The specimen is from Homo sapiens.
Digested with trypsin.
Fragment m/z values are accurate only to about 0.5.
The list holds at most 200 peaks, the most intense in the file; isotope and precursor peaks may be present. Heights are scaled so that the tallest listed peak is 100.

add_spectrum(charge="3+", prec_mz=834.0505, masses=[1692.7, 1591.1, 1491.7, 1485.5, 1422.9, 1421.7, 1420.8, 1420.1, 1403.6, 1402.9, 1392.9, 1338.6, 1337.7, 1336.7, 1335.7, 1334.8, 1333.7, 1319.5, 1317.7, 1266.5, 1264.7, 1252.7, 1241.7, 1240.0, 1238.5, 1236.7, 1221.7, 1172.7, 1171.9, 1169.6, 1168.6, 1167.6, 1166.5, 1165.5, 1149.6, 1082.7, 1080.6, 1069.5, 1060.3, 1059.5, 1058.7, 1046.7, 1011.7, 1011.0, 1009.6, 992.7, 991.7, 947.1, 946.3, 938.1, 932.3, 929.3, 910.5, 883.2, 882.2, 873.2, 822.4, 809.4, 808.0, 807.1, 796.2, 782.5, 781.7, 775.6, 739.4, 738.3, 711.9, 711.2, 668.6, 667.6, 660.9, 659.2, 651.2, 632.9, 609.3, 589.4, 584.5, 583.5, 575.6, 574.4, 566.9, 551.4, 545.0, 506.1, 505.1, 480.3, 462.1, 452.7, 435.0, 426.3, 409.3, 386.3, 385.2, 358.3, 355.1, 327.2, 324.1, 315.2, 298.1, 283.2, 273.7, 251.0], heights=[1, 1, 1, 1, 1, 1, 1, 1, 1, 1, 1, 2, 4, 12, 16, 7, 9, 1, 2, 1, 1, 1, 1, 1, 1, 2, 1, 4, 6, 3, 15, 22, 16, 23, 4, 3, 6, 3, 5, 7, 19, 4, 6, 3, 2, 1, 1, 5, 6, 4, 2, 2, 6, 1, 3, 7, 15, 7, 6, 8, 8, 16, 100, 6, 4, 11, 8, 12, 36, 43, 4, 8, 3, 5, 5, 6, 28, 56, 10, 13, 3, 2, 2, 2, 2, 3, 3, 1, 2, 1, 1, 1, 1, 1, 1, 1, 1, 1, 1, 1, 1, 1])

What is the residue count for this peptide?
24 residues long.

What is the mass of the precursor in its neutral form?
2499.130 Da, found by subtracting 1.00728 from the m/z and multiplying the difference by 3.

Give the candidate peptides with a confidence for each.
ASPEPQRENASPAPGTTAEEAM[Oxidation]SR
Match probability: 99%

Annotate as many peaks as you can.
781.7: y22+++, 583.5: y11++, 667.6: y13++, 1165.5: y11+, 1167.6: b11+, 1058.7: y20++, 1166.5: y11+ M+1, 1335.7: b13+, 1168.6: b11+ M+1, 574.4: y11-H2O++, 1336.7: b13+ M+1, 711.2: y14++, 738.3: y6+, 1333.7: y13+, 796.2: b16++, 1334.8: y13+ M+1, 809.4: y7+, 910.5: y8+, 1080.6: b10+, 632.9: b12++, 609.3: y5+, 739.4: y6+ M+1, 1149.6: b11-H2O+, 1046.7: b21++, 1011.0: b20++, 480.3: y4+, 882.2: b18++, 1236.7: y12+, 1009.6: b9+, 1491.7: y15+